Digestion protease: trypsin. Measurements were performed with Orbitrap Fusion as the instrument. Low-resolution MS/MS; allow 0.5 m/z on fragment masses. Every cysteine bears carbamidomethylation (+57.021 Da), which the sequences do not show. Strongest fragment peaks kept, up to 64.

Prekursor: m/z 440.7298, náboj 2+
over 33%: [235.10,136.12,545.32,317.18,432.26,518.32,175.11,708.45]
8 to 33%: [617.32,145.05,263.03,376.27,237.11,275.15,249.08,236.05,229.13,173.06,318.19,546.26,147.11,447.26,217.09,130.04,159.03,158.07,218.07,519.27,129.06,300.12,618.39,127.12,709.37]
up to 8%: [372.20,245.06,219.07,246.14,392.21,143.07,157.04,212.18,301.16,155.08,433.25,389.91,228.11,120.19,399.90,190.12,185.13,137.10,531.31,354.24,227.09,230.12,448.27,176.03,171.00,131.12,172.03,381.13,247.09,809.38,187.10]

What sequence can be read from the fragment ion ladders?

With a charge of 2+, the precursor at m/z 440.7298 amounts to 879.445 Da as a neutral molecule.

y series, C-terminal residue first, counted from water plus a proton (19.018):
y1 175.11: +156.09 = R
y2 246.14: +71.03 = A
y3 317.18: +71.04 = A
y4 432.26: +115.08 = D
y5 545.32: +113.06 = L/I
y6 708.45: +163.13 = Y
y7 809.38: +100.93 = T
Difference between MH+ and the last y ion: 71.07 = A

Peptide: ATYLDAAR | calculated mass: 879.445 Da. Caveat: nothing in these steps tells L from I.

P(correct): 0.99
Fragment matches: 136.12 (imm Y) | 145.05 (a2) | 155.08 (b2-H2O) | 157.04 (y1-H2O) | 158.07 (y1-NH3) | 173.06 (b2) | 175.11 (y1) | 217.09 (y4(2+)) | 228.11 (y2-H2O) | 229.13 (y2-NH3) | 246.14 (y2) | 300.12 (y3-NH3) | 317.18 (y3) | 432.26 (y4) | 433.25 (y4 13C) | 545.32 (y5) | 617.32 (b6-H2O) | 618.39 (b6-H2O 13C) | 708.45 (y6) | 709.37 (y6 13C) | 809.38 (y7)